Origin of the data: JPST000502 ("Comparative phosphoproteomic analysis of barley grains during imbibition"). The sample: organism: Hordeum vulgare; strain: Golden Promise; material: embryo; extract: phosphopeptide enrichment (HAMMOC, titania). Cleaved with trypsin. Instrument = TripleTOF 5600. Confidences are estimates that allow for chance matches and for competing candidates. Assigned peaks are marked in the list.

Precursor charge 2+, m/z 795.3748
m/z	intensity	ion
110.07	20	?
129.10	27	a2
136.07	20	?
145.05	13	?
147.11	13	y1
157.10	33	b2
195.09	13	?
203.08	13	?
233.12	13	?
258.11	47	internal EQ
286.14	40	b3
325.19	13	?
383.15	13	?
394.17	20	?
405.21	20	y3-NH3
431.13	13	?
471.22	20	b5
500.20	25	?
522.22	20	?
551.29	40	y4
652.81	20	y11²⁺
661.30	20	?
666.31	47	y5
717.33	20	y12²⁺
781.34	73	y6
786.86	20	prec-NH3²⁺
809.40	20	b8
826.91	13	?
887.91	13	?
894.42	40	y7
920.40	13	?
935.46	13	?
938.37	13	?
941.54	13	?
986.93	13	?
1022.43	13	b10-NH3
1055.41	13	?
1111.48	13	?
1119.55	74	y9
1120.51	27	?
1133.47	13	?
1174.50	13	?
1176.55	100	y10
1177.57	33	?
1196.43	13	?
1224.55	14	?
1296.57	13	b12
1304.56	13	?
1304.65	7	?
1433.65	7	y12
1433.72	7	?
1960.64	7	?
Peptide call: GVEQGPQIDDEQFK
ID confidence: 0.99
Modifications: none | Formula: C68H104N18O26 | Backbone bonds with an ion: 10 of 13 | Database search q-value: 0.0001 | Precursor neutral mass: 1588.735 Da